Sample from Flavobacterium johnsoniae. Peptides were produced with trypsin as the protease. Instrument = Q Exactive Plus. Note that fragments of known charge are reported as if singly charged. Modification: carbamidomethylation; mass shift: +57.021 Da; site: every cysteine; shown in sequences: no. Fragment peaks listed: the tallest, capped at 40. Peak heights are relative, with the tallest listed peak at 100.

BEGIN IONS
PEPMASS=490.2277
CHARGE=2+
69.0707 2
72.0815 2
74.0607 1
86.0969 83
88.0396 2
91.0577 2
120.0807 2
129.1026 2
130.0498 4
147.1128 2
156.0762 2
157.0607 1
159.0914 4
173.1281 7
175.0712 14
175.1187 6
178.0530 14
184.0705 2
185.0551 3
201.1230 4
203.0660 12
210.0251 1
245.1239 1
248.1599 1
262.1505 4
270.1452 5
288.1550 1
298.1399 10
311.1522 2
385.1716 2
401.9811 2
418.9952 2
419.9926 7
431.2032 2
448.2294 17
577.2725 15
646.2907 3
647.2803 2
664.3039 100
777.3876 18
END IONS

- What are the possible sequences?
  DSISEWSR
How sure: secure
Other contenders: none

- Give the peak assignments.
  175.1187  y1
262.1505  y2
448.2294  y3
577.2725  y4
664.3039  y5
777.3876  y6
203.0660  b2
245.1239  y2-17
431.2032  y3-17
646.2907  y5-18
647.2803  y5-17
185.0551  b2-18
298.1399  b3-18
385.1716  b4-18
88.0396  a1
175.0712  a2
288.1550  a3
173.1281  internal SI-28
201.1230  internal SI
86.0969  imm. L/I
159.0914  imm. W